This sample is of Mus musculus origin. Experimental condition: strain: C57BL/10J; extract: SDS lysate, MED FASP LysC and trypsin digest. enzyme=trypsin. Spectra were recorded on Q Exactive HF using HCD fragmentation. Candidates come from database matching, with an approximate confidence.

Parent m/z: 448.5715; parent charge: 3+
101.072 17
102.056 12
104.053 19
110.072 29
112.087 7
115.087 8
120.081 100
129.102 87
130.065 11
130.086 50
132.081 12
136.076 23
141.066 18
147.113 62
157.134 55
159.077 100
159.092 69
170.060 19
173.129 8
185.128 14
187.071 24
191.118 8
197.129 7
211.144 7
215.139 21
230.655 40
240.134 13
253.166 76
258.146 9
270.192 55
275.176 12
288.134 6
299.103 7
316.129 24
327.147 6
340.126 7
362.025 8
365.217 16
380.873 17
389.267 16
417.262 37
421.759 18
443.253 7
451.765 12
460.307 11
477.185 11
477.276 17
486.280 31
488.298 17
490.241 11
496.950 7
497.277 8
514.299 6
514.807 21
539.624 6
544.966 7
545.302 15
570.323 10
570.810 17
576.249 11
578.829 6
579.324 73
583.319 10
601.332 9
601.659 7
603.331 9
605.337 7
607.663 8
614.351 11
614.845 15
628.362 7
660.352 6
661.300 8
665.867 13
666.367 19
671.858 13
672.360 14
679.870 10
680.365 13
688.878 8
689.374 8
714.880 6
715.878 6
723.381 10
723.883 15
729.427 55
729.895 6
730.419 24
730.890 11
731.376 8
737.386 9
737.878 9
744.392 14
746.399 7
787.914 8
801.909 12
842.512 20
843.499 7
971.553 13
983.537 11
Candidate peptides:
1. DAWEIPRESIK, high, 99%
Mods: none
Chemical formula: C60H94N16O19
Theoretical neutral mass: 1342.6881 Da
Error: +3.4 ppm
Matched intensity: 37%
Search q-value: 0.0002
Protein's organism: Mus musculus
Residues whose order the peaks leave open: P6-I10
Fragment ions:
147.113: y1
729.427: y6
365.217: y6++
842.512: y7
421.759: y7++
971.553: y8
486.280: y8++
579.324: y9++
614.845: y10++
187.071: b2
129.102: y1-H2O
130.086: y1-NH3
477.276: y8-H2O++
570.810: y9-NH3++
490.241: b8-H2O++
159.077: a2
583.319: internal-PRESI
102.056: imm E
112.087: imm R-NH3
159.092: imm W